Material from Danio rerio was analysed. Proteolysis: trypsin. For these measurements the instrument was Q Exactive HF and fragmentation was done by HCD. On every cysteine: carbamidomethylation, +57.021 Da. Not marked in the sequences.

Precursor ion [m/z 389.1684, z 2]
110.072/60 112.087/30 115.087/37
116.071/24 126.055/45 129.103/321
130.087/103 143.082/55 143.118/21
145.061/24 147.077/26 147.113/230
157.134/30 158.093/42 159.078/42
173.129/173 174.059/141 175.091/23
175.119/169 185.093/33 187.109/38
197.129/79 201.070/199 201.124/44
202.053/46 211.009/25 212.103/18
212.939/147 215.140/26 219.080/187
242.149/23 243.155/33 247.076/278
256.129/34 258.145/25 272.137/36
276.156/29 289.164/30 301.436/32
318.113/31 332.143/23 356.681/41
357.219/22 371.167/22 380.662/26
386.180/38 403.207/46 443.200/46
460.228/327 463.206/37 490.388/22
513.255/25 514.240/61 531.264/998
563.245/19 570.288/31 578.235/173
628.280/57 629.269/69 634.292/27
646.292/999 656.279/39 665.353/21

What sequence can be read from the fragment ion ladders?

With m/z 389.1684 and charge 2+, the precursor has a neutral mass of 776.322 Da.

y ladder from the C-terminus, baseline water + proton = 19.018:
y1 175.119: +156.101 = R
y2 289.164: +114.045 = N
y3 403.207: +114.043 = N
y4 460.228: +57.021 = G
y5 531.264: +71.036 = A
y6 646.292: +115.028 = D
Last y ion to MH+: 131.04 = M

We read the b series from the N-terminus, starting from a proton (1.007):
b2 247.076: +246.069 = a gap that may be D + M (this step gives no order)
b3 318.113: +71.037 = A

Peptide match MDAGNNR; calc. mass 776.324 Da.

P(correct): 0.99
Annotation: 112.087 -> imm. R-NH3, 158.093 -> y1-NH3, 175.119 -> y1, 219.080 -> a2, 247.076 -> b2, 272.137 -> y2-NH3, 289.164 -> y2, 318.113 -> b3, 386.180 -> y3-NH3, 403.207 -> y3, 443.200 -> y4-NH3, 460.228 -> y4, 514.240 -> y5-NH3, 531.264 -> y5, 628.280 -> y6-H2O, 629.269 -> y6-NH3, 646.292 -> y6